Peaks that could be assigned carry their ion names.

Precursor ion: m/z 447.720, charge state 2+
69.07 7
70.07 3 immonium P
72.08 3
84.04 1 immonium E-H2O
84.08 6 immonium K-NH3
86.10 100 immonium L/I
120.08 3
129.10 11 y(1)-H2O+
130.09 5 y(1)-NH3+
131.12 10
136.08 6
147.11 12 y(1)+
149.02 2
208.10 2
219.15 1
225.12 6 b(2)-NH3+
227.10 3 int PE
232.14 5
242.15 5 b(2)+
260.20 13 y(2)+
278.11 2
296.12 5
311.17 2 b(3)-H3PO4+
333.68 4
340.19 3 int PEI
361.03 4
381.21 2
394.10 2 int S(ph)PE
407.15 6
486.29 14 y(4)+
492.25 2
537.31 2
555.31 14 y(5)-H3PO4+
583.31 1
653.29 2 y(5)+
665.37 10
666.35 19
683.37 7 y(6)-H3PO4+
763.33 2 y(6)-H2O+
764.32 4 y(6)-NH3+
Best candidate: IQS(ph)PEIK (confident)
PTMs: phosphorylation on S3
Theoretical neutral mass: 893.4259 Da
Share of listed intensity explained: 69%
Bond coverage: 4 of 6
Precursor neutral mass: 893.425 Da
Order not shown by the fragments: I1-Q2, P4-E5

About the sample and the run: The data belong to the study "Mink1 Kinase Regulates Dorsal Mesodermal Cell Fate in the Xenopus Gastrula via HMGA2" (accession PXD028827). Derived from Xenopus tropicalis. Embryos lysed in RIPA buffer with protease and phosphatase inhibitors, soluble fraction kept, Bradford quantification; peptides split into enriched and flow-through fractions; LC-MS/MS on Orbitrap. The sample: material: whole embryo lysate, soluble fraction; genotype: wild type; treatment: uninjected control; time: stage 12. Spectra were acquired on LTQ Orbitrap Elite.